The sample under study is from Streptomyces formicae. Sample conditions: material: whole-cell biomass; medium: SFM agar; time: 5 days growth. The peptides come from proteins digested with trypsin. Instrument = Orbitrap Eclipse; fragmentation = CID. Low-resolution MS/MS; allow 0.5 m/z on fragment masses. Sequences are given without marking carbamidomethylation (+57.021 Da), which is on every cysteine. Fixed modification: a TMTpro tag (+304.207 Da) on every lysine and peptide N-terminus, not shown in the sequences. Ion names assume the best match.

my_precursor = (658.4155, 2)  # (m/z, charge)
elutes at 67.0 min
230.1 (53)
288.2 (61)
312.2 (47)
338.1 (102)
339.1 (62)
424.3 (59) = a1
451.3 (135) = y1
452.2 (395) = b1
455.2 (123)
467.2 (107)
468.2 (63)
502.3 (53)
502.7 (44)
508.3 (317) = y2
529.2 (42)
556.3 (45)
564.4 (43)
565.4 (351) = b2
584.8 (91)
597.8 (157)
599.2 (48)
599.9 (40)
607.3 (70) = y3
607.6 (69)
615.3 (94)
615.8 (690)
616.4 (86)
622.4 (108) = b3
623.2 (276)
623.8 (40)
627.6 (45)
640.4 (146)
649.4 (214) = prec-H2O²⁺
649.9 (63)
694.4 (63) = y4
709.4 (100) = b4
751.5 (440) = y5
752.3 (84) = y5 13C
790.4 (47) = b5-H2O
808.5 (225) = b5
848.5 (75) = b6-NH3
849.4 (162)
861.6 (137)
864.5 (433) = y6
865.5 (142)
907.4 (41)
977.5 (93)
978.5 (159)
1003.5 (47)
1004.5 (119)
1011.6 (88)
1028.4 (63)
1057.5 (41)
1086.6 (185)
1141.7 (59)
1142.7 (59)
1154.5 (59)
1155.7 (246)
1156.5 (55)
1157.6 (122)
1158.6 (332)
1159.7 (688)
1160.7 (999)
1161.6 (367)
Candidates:
  FIGSVGK [0.99]
Modifications: only the fixed ones; Formula: C49[13C]14H104N10[15N]4O15; Calculated monoisotopic mass: 1314.8157 Da; Precursor error: +0.6 ppm; Share of listed intensity explained: 31%; Bond coverage: 6 of 6; From protein: Radical SAM domain protein (KY5_6968c, A0A291QKE9); Location: 190-196; Taxon: Streptomyces formicae